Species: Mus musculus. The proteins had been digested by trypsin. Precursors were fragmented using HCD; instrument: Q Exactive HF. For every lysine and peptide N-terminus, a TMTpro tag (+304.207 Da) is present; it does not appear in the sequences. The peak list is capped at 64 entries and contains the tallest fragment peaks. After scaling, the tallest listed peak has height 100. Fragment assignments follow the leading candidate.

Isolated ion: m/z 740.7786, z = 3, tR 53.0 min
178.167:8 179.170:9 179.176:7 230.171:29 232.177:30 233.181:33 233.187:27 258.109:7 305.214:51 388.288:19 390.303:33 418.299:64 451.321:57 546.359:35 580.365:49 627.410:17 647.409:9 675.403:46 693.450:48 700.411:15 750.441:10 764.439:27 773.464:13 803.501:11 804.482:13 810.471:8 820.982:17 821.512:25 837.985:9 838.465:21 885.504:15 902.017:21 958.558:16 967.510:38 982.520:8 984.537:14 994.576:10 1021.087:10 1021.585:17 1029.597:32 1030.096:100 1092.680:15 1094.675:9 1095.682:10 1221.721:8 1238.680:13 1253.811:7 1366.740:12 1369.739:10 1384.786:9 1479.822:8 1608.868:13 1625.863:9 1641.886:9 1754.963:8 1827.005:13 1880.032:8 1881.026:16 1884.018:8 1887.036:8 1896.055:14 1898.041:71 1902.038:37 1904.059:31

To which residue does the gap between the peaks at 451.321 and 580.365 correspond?
Gap 129.044: glutamate (E), residue mass 129.043.

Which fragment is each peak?
y1 at 451.321 | y2 at 580.365 | y3 at 693.450 | y4 at 821.512 | y5 at 1253.811 | y5²⁺ at 627.410 | y7²⁺ at 773.464 | y8²⁺ at 837.985 | y9²⁺ at 902.017 | b1 at 418.299 | b2 at 546.359 | b3 at 675.403 | b4 at 838.465 | b5 at 967.510 | b6²⁺ at 700.411 | b7²⁺ at 764.439 | b8²⁺ at 820.982 | b9²⁺ at 885.504 | y4-H2O at 803.501 | y4-NH3 at 804.482 | a1 at 390.303 | a3 at 647.409 | a4 at 810.471 | int QE at 258.109 | cleaved tag at 305.214

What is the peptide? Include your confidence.
IQEYEKQLEK (prob. 99%)